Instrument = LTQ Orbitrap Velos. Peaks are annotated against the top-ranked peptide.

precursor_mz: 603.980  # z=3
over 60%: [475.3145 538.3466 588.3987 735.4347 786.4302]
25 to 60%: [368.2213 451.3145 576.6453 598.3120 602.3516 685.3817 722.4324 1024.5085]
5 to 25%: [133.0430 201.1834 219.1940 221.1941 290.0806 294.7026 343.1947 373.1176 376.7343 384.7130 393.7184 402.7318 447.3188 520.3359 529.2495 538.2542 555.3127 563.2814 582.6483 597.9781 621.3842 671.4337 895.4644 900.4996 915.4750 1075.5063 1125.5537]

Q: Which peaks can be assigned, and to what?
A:
ion	m/z
y1+	451.3145
y2+	538.3466
y3+	685.3817
y3++	343.1947
y4+	786.4302
y4++	393.7184
y5+	915.4750
y6+	1075.5063
y6++	538.2542
b2+	475.3145
b3+	588.3987
b4+	735.4347
b5+	895.4644
b6+	1024.5085
b7+	1125.5537
y2-H2O+	520.3359
y3-CH4SO+	621.3842
y4-CH4SO+	722.4324
y4-H2O++	384.7130
y6-H2O++	529.2495
b4-CH4SO+	671.4337
a2+	447.3188
precursor-CH4SO+++	582.6483
precursor-H2O+++	597.9781
int(C[Carbamidomethyl]E)	290.0806
immonium C(cam)	133.0430
precursor-H2O+++ 13C	598.3120

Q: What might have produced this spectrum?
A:
1. [iTRAQ8plex]-GILM[Oxidation]C[Carbamidomethyl]ETM[Oxidation]SK[iTRAQ8plex] (confidence 0.99)

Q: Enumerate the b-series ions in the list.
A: b2, b3, b4, b5, b6 and b7.